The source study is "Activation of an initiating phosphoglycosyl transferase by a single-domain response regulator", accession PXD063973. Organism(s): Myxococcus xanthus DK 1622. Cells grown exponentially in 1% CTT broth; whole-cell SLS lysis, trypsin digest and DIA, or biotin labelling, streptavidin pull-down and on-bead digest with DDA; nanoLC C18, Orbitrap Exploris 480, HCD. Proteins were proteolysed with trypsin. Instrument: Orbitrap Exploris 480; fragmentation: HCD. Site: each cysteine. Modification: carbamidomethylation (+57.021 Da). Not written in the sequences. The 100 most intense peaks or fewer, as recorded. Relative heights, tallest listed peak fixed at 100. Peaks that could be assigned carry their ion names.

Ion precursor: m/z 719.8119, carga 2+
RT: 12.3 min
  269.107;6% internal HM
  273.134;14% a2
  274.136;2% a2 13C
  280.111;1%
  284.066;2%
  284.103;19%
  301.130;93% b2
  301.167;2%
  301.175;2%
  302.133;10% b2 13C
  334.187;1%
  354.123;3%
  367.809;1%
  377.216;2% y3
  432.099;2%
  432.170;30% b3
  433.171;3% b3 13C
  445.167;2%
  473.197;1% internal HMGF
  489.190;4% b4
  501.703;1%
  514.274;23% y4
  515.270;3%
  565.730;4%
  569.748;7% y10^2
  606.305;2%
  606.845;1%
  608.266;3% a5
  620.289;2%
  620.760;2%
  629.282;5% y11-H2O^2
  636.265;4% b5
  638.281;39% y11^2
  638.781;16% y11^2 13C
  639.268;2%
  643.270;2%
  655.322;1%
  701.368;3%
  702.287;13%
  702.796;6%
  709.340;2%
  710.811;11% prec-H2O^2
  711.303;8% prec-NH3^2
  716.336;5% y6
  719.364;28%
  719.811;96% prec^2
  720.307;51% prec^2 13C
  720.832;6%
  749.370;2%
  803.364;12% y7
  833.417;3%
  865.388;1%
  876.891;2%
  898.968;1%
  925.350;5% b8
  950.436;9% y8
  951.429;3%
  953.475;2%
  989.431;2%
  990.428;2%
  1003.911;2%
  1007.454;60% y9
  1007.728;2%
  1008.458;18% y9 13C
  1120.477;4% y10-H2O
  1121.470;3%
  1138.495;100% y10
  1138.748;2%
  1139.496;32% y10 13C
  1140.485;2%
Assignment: YHMGFSSDHTTR
Estimated confidence: 99%
Runners-up: -
Modified residues: none; Monoisotopic mass: 1437.6095 Da; Bonds covered: 8 of 11; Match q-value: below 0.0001; Protein: oxoglutarate dehydrogenase (succinyl-transferring) (sucA, Q1CZK3); Residues: 313-324; Taxon: Myxococcus xanthus; Residues the ladder does not order: S7-D8, T10-R12